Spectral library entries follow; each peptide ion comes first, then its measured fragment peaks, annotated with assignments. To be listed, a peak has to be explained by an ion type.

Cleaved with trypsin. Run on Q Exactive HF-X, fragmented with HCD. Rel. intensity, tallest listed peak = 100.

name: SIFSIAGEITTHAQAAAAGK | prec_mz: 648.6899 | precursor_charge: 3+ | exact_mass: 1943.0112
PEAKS
101.07,3 immonium Q
102.06,2 immonium E
120.08,42 immonium F
129.10,11 y1-H2O
130.09,3 y1-NH3
147.11,7 y1
173.13,100 a2
185.13,2 internal IA
186.13,3 y2-H2O
187.07,3 internal GE
187.11,2 y2-NH3
187.15,4 internal IT-CO
197.13,2 internal IT-H2O
201.13,53 b2
204.14,19 y2
207.12,6 internal FS-CO
215.14,5 internal IT
235.11,11 internal FS
243.14,3 internal EI
258.11,7 internal AGE
261.16,3 internal IF
272.16,3 internal SIA
275.17,14 y3
330.19,12 b3-H2O
346.21,7 y4
348.20,13 b3
371.20,4 internal IAGE
412.73,3 y9++
435.23,7 b4
463.25,4 y10++
488.29,5 y6
513.78,7 y11++
530.30,3 b5-H2O
570.32,11 y12++
601.34,3 b6-H2O
616.35,5 y7
634.84,5 y13++
654.35,2 y14-H2O++
663.35,42 y14++
687.39,12 y8
689.87,3 y15-H2O++
698.87,66 y15++
755.41,16 y16++
798.93,24 y17++
824.44,12 y9
863.46,3 y18-H2O++
872.47,24 y18++
925.50,11 y10
1026.55,16 y11
1139.63,6 y12
1268.67,2 y13
1325.70,4 y14
1396.73,3 y15
Confidence in the match: firm, 99%

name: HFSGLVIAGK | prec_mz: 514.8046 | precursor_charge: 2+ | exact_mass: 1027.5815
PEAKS
110.07,100 immonium H
120.08,17 immonium F
129.10,40 y1-H2O
130.09,18 y1-NH3
147.11,33 y1
186.13,9 y2-H2O
204.14,32 y2
257.14,41 a2
275.17,34 y3
285.14,47 b2
388.26,16 y4
505.80,7 p-H2O++
542.28,14 b5
613.35,6 a6
641.35,33 b6
744.47,35 y8
754.44,13 b7
825.48,6 b8
891.54,22 y9
Confidence in the match: firm, 99%

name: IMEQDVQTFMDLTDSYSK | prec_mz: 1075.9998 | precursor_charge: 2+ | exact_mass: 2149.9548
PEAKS
101.07,7 immonium Q
104.05,4 immonium M
120.08,5 immonium F
129.10,16 y1-H2O
147.11,11 y1
187.11,5 internal DV-CO
212.11,5 internal QT-H2O
215.11,5 internal DV
216.14,5 y2-H2O
217.14,75 a2
228.14,5 internal VQ
230.12,6 internal QT
234.15,32 y2
240.10,26 internal EQ-H2O
244.10,15 internal QD
245.13,59 b2
258.11,18 internal EQ
261.09,24 internal ME
343.17,23 internal QDV
355.13,46 internal EQD-H2O
373.14,30 internal EQD
374.18,31 b3
377.19,4 internal QTF
389.15,25 internal MEQ
397.21,17 y3
444.21,8 internal DVQT
471.23,6 internal QDVQ
472.21,12 internal EQDV
484.25,42 y4
502.24,19 b4
504.18,32 internal MEQD
599.27,42 y5
617.27,44 b5
688.34,13 a6
698.33,9 b6-H2O
700.32,50 y6
709.33,4 y12-H2O++
716.34,27 b6
813.41,40 y7
844.40,12 b7
880.41,9 y15-H2O++
927.44,8 b8-H2O
928.44,49 y8
945.45,10 b8
1059.48,70 y9
1092.51,5 b9
1206.55,69 y10
1289.59,7 y11-H2O
1307.60,100 y11
1417.65,16 y12-H2O
1418.63,49 y12-NH3
1435.66,72 y12
1534.73,31 y13
1649.75,31 y14
1777.83,5 y15
1906.85,5 y16
Confidence in the match: firm, 99%

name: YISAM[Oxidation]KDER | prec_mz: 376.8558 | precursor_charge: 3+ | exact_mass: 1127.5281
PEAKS
136.08,100 immonium Y
175.12,15 y1
249.16,41 a2
304.17,41 y2
351.19,8 y6-CH4SO++
383.19,10 y6++
394.70,39 y7-CH4SO++
417.69,4 y7-H2O++
419.19,15 y3
426.70,33 y7++
451.25,5 y8-CH4SO++
483.24,8 y8++
547.29,8 y4
630.33,13 y5-CH4SO
694.33,6 y5
788.41,5 y7-CH4SO
Confidence in the match: firm, 99%